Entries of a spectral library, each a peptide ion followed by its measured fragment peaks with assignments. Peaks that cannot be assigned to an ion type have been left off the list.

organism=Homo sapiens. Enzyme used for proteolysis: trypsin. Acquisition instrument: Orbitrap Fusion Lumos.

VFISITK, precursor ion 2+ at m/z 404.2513
120.081,100.0[imm F]  219.149,68.8[a2]  561.360,61.1[y5]  248.160,54.5[y2]  448.277,44.3[y4]  708.427,34.2[y6]  147.113,19.0[y1]  129.102,17.6[y1-H2O]  233.165,17.4[internal-FI-CO]  247.144,16.8[b2]
361.245,14.7[y3]  261.159,13.0[internal-FI]  201.123,12.9[internal-IS]  348.192,12.1[internal-FIS]  330.181,11.4[internal-FIS-H2O]  230.150,10.0[y2-H2O]  302.171,8.8[internal-SIT]  173.128,8.7[internal-IS-CO]  130.086,6.9[y1-NH3]  415.257,6.6[internal-ISIT]
543.352,4.6[y5-H2O]  215.139,4.2[internal-IT]  284.163,2.6[internal-SIT-H2O]
Assignment confidence: secure, 99%

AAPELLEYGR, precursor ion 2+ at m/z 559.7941
750.415,100.0[y6]  488.758,94.7[y8 2+]  637.329,72.6[y5]  879.458,62.7[y7]  976.506,44.4[y8]  175.118,38.9[y1]  524.246,35.3[y4]  340.186,30.3[internal-PEL]  395.204,27.9[y3]  136.075,22.8[imm Y]
115.086,16.5[a2]  143.081,10.9[b2]
Assignment confidence: secure, 99%